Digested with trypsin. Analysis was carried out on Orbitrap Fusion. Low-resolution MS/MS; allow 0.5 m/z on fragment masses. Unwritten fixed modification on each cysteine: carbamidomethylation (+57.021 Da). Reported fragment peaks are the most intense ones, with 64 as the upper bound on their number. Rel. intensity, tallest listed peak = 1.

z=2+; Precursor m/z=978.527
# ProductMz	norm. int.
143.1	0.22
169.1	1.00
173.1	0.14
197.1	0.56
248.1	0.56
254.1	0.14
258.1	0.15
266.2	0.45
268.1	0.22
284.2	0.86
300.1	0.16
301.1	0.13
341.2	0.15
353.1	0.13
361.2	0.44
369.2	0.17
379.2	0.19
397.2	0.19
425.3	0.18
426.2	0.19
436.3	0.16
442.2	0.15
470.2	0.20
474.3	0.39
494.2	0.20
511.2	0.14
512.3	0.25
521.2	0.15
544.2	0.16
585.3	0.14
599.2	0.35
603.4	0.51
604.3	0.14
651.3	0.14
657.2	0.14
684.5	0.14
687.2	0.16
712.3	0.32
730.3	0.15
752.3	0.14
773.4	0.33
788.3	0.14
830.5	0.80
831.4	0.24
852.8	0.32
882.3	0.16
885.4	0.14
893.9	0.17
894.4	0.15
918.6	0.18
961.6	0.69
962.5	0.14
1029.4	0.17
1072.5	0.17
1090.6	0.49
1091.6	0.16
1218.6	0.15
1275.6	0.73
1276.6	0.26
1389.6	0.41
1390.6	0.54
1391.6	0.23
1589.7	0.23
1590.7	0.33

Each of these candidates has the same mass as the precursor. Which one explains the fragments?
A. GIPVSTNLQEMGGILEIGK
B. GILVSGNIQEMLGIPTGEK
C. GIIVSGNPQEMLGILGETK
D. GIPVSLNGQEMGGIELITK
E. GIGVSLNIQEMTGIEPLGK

D, sequence GIPVSLNGQEMGGIELITK.

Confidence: confident
Matched peaks: a2 at 143.1, y2 at 248.1, b3 at 268.1, y3 at 361.2, a5 at 426.2, b5-H2O at 436.3, y4 at 474.3, y5-H2O at 585.3, y5 at 603.4, y5 isotope at 604.3, y7 at 773.4, y8 at 830.5, y8 isotope at 831.4, y17^2+ at 893.9, y9 at 961.6, y9 isotope at 962.5, y10-H2O at 1072.5, y10 at 1090.6, y10 isotope at 1091.6, y11 at 1218.6, y12 at 1275.6, y12 isotope at 1276.6, y13 at 1389.6, y15 at 1589.7